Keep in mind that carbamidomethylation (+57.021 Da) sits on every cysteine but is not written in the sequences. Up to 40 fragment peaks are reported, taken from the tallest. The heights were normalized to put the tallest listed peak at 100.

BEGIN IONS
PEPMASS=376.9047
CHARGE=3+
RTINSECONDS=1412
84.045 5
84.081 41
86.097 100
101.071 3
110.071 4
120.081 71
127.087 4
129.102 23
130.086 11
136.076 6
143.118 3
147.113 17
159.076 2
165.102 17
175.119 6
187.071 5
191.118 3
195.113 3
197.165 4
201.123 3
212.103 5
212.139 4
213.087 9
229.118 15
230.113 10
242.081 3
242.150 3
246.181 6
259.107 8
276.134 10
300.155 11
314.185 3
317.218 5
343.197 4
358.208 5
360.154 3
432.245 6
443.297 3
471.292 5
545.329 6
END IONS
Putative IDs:
* KTQLILDAVK	almost certain
Modified residues: none
Chemical formula: C51H93N13O15
Matched intensity: 56%
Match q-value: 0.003
Measured neutral mass: 1127.692 Da
Peak identities: imm(Q-NH3) (84.045), imm(K-NH3) (84.081), imm(L/I) (86.097), imm(Q) (101.071), y1-H2O (129.102), y1-NH3 (130.086), y1 (147.113), b2-H2O (212.139), y2 (246.181), int(LDA) (300.155), y3 (317.218), int(TQL) (343.197), b3 (358.208), y4 (432.245), a4 (443.297), b4 (471.292), y5 (545.329)

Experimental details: The proteins underwent trypsin digestion. The data were collected using HCD fragmentation.